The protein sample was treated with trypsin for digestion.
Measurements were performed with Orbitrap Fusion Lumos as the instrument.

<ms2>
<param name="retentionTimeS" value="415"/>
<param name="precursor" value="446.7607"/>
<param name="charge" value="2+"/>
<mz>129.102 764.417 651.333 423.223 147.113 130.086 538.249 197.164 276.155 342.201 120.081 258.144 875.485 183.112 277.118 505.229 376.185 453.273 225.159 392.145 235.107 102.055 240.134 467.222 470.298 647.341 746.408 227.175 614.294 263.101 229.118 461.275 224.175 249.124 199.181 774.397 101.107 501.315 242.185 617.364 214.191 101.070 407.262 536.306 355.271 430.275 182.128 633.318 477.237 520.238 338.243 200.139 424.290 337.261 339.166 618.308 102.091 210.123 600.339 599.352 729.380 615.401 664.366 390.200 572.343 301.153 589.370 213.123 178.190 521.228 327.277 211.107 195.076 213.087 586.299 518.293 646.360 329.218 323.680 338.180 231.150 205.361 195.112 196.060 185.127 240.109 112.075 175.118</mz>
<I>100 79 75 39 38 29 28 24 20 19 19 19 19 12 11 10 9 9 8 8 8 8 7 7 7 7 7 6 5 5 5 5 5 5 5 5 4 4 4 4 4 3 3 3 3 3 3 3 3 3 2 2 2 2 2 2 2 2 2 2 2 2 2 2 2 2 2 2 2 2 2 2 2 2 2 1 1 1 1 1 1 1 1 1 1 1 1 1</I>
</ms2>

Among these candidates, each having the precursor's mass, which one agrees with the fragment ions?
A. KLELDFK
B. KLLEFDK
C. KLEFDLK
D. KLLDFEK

D.

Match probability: 99%
Ion assignments: a1 at 101.107; imm E at 102.055; imm F at 120.081; y1-H2O at 129.102; y1-NH3 at 130.086; y1 at 147.113; int. LL-CO at 199.181; a2 at 214.191; b2-H2O at 224.175; b2-NH3 at 225.159; int. LL at 227.175; int. LD at 229.118; int. DF-CO at 235.107; b2 at 242.185; int. FE-CO at 249.124; y2-H2O at 258.144; int. DF at 263.101; y2 at 276.155; int. FE at 277.118; a3 at 327.277; b3-H2O at 337.261; b3-NH3 at 338.243; int. LLD at 342.201; b3 at 355.271; int. LDF at 376.185; int. DFE at 392.145; y3 at 423.223; b4-NH3 at 453.273; b4 at 470.298; int. LDFE at 505.229; y4-H2O at 520.238; y4-NH3 at 521.228; y4 at 538.249; a5 at 589.370; b5-H2O at 599.352; b5-NH3 at 600.339; b5 at 617.364; y5-H2O at 633.318; y5 at 651.333; b6-NH3 at 729.380; b6 at 746.408; y6 at 764.417